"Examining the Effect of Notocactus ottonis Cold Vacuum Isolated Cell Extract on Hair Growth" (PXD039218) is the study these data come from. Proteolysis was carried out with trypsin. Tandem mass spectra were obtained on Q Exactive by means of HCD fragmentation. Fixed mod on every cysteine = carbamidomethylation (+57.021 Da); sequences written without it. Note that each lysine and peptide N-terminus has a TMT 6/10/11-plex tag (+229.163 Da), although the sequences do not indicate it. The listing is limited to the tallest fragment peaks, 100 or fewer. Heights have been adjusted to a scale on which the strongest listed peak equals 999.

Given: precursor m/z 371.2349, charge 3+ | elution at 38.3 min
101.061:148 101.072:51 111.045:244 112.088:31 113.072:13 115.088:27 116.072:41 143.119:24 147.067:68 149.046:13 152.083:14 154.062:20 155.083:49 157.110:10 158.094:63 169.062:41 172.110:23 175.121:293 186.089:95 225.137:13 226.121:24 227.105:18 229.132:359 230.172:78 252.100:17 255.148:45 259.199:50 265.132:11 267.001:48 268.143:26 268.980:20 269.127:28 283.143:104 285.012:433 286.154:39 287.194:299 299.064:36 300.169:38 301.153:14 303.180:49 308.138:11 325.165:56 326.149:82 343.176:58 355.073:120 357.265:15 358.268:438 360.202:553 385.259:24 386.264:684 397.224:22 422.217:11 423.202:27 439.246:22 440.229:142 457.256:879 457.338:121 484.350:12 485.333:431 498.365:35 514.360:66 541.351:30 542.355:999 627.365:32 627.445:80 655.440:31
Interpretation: GVVGLPGQR (0.99)
Formula: C46[13C]4H87N14[15N]O13
Mass error: +10.5 ppm
Intensity explained: 76%
Bonds covered: 8 of 8
Precursor neutral mass: 1110.683 Da
Residues the ladder does not order: none
Ion assignments: 101.072 immonium Q | 112.088 immonium R-NH3 | 155.083 internal PG | 157.110 y1-H2O | 158.094 y1-NH3 | 175.121 y1 | 186.089 internal GQ | 229.132 y4++ | 230.172 whole tag | 259.199 a1 | 283.143 internal PGQ | 286.154 y2-NH3 | 287.194 b1 | 303.180 y2 | 343.176 y3-NH3 | 358.268 a2 | 360.202 y3 | 386.264 b2 | 439.246 y4-H2O | 440.229 y4-NH3 | 457.256 y4 | 457.338 a3 | 485.333 b3 | 514.360 a4 | 542.355 b4 | 627.365 y6 | 627.445 a5 | 655.440 b5